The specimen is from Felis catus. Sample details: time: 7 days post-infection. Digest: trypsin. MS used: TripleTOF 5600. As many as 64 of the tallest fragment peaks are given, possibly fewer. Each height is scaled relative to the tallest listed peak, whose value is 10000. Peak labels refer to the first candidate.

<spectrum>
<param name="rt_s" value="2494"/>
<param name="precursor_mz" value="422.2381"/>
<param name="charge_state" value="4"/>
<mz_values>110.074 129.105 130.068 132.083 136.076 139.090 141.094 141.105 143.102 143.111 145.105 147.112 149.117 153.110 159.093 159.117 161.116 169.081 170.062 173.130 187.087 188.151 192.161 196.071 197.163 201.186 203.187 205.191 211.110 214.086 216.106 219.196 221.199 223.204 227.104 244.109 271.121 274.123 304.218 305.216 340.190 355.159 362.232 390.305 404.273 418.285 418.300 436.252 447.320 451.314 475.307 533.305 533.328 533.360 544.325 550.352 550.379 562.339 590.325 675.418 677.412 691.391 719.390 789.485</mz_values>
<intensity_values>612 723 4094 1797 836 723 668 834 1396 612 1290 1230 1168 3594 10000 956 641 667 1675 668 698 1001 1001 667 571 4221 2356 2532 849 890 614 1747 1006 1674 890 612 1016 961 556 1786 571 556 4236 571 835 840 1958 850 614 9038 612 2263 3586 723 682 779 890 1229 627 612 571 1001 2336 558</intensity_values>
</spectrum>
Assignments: 159.09 imm(W), 390.31 a(1)+, 418.30 b(1)+, 451.31 y(1)+, 533.33 b(2)+, 533.36 y(2)-NH3+, 550.38 y(2)+, 691.39 a(3)+, 719.39 b(3)+
Ranked matches:
1. (itraq8)-LDWWGSSVK(itraq8)	very likely, 95%
Modified residues: an iTRAQ 8-plex tag on the N-terminus and an iTRAQ 8-plex tag on K9 | Molecular formula: C65[13C]14H120N18[15N]2O20 | Matched intensity: 31% | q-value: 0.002 | Organism: Felis catus | Precursor neutral mass: 1684.923 Da | Order taken from the database: W4-S7